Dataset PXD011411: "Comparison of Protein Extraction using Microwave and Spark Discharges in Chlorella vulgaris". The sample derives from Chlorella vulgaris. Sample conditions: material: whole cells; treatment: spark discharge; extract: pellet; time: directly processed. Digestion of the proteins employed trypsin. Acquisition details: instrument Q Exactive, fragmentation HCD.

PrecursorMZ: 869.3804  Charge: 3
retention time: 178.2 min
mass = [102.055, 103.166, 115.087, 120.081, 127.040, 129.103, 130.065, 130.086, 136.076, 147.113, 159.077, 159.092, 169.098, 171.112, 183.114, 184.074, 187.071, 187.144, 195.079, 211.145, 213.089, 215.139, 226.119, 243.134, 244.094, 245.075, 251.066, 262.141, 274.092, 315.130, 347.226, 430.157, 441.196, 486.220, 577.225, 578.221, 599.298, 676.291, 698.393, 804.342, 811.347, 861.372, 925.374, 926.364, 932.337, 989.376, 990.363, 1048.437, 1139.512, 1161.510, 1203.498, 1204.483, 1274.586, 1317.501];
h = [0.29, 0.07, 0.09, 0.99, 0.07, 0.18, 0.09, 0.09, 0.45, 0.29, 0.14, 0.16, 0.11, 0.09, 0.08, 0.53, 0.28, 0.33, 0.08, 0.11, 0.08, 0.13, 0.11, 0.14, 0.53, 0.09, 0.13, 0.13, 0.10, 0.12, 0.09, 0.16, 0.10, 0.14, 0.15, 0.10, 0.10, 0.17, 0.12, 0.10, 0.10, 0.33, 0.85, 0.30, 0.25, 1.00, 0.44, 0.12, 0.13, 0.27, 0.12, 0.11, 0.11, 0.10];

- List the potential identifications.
  * DAGADFVGAEDLIETIGGGM[Oxidation]M[Oxidation]DFDK, 99%

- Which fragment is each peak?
  y9 989.376 | imm(F) 120.081 | y9-64 925.374 | b3 244.094 | int. TI-28 187.144 | imm(E) 102.055 | y1 147.113 | b2 187.071 | b12 1161.510 | y8 932.337 | y1-18 129.103 | b7 676.291 | b5 430.157 | b6 577.225 | a2 159.077 | int. IE 243.134 | int. TI 215.139 | y11-64 1139.512 | y2 262.141 | b11 1048.437 | y11 1203.498 | b4 315.130 | b13 1274.586 | b9 804.342 | int. ED 245.075 | y1-17 130.086 | int. IG 171.112

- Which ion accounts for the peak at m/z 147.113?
  m/z 147.113 represents y1, namely the last residue (K), charge 1+.

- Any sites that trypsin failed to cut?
  Missed cleavages: none.

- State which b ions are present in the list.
  b2, b3, b4, b5, b6, b7, b9, b11, b12 and b13.

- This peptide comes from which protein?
  Ribosomal protein (D9Q98_004175, A0A9D4TRH4), residues 166 to 190.